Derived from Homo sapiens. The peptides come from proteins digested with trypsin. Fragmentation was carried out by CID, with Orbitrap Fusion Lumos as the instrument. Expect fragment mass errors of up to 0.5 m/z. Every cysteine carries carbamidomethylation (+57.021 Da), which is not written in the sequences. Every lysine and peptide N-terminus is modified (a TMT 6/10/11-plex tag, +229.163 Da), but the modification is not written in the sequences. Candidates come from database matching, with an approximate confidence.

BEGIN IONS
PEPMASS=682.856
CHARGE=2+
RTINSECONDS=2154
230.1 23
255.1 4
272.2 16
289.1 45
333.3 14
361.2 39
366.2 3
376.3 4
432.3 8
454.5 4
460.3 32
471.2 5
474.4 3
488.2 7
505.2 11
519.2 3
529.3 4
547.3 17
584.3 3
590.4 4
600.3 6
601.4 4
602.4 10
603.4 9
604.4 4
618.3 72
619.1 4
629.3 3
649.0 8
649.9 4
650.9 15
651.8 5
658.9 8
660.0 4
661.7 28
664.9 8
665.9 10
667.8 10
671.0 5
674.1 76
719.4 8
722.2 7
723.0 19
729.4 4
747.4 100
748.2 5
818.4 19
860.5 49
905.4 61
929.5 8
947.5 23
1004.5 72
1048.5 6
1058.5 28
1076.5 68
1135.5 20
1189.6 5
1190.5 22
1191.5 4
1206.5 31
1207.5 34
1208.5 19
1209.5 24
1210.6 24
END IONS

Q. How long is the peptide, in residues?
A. Residues: 10.

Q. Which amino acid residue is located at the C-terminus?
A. Arginine, i.e. R.

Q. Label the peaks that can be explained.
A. 289.1 y2+, 505.2 y4+, 747.4 y6+, 818.4 y7+, 905.4 y8+, 1004.5 y9+, 361.2 b1+, 460.3 b2+, 547.3 b3+, 860.5 b6+, 947.5 b7+, 1076.5 b8+, 1190.5 b9+, 272.2 y2-NH3+, 488.2 y4-NH3+, 529.3 b3-H2O+, 929.5 b7-H2O+, 1058.5 b8-H2O+, 333.3 a1+, 432.3 a2+, 519.2 a3+, 590.4 a4+, 719.4 a5+, 1048.5 a8+, 618.3 y5+ or b4+, 674.1 precursor-H2O++, 1191.5 b9+ M+1

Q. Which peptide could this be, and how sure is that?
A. MVSAEISENR
Posterior probability: 0.99
Lower-ranked matches: none

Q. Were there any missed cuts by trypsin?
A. No, none.

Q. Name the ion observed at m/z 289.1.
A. Identity of m/z 289.1: y2+ - the last 2 residues (NR), charge 1+.